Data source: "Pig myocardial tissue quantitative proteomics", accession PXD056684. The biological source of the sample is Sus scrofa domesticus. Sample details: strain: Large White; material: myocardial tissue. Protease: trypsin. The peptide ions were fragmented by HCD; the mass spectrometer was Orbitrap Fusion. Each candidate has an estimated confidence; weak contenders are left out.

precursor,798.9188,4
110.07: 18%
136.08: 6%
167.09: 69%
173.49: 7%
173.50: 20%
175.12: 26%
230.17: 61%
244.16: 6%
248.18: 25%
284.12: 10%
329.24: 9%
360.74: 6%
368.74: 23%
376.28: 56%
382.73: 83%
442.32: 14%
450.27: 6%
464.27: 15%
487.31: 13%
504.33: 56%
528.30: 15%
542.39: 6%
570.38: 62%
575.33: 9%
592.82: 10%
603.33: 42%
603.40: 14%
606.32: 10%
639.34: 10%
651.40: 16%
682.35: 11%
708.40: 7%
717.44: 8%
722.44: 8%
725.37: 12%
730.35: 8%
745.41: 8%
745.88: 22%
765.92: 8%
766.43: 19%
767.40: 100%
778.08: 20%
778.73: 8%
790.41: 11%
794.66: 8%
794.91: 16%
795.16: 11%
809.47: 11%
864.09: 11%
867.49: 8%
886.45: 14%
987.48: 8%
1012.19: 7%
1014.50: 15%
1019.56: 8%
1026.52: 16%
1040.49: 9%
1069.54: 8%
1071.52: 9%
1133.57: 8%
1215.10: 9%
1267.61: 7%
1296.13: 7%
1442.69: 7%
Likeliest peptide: [TMT6plex]-VLQH[Carbamidomethyl]YQEC[Carbamidomethyl]DK[TMT6plex]VEETGSGNVQK[TMT6plex]
Confidence: highly likely
Modified residues: a TMT 6/10/11-plex tag on the N-terminus, carbamidomethylation on H4, carbamidomethylation on C8, a TMT 6/10/11-plex tag on K10 and a TMT 6/10/11-plex tag on K21
Formula: C128[13C]12H225N34[15N]3O45S
Calculated mass: 3191.6490 Da
Cleavages seen: 15 of 20
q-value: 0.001
Measured neutral mass: 3191.646 Da
Residues the ladder does not order: C8-D9, V11-E12, T14-G17
Fragment assignments:
* 382.73 = b4++
* 570.38 = b3+
* 230.17 = intact tag
* 376.28 = y1+
* 504.33 = y2+
* 110.07 = H immonium
* 794.91 = precursor-NH3++++ isotope
* 464.27 = b5++
* 528.30 = b6++
* 442.32 = b2+
* 603.40 = y3+
* 487.31 = y2-NH3+
* 725.37 = b13+++
* 682.35 = b12+++
* 795.16 = precursor-NH3++++ 2nd isotope
* 864.09 = b18+++
* 592.82 = b7++
* 606.32 = b10+++
* 329.24 = b1+
* 1215.10 = y17++
* 794.66 = precursor-NH3++++
* 717.44 = y4+
* 867.49 = y12++
* 1019.56 = y8+
* 1133.57 = y16++
* 730.35 = b9++
* 1069.54 = y15++
* 542.39 = a3+
* 244.16 = y2-NH3++
* 136.08 = Y immonium